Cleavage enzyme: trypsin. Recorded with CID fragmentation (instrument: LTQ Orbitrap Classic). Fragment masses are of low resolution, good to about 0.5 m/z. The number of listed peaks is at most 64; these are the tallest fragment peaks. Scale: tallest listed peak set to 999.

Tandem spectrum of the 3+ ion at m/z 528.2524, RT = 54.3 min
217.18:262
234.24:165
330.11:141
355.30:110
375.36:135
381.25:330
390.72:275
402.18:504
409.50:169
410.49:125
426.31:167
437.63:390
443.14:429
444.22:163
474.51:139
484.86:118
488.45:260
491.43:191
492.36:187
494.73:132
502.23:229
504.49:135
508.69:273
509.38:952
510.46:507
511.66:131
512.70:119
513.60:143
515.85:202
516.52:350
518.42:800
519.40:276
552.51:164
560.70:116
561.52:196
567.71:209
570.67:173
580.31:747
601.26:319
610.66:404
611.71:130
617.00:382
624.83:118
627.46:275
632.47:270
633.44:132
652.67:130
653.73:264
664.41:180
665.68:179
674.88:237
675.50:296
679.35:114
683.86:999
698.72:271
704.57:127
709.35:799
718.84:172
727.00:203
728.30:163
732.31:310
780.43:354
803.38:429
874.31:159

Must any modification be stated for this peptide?
Yes. On the peptide: oxidation on M13.

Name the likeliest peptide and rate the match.
SELISAMAAEAQM(+15.99)SK, almost certain

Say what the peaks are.
234.24 [y2 +SK]; 381.25 [y3 +M(+15.99)]; 509.38 [y4 +Q]; 580.31 [y5 +A]; 709.35 [y6 +E]; 780.43 [y7 +A]; 390.72 [y7++]; 426.31 [y8++ +A]; 627.46 [y12++]; 683.86 [y13++ +L]; 330.11 [b3 +SEL]; 443.14 [b4 +I]; 601.26 [b6 +SA]; 732.31 [b7 +M]; 803.38 [b8 +A]; 402.18 [b8++]; 874.31 [b9 +A]; 437.63 [b9++]; 718.84 [b14++]; 217.18 [b2 or y2-NH3]; 502.23 [b10++ or a5]; 444.22 [b4 13C]

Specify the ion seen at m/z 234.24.
m/z 234.24 = y2; the last 2 residues (SK), charge 1+.

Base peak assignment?
Ion y13++ is the peak at m/z 683.86: the last 13 residues (LISAMAAEAQMSK), charge 2+.

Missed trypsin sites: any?
Missed sites: 0.

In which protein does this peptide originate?
DNA-binding protein HU-beta (hupB, A0A0P0EZV0), residues 4 to 18.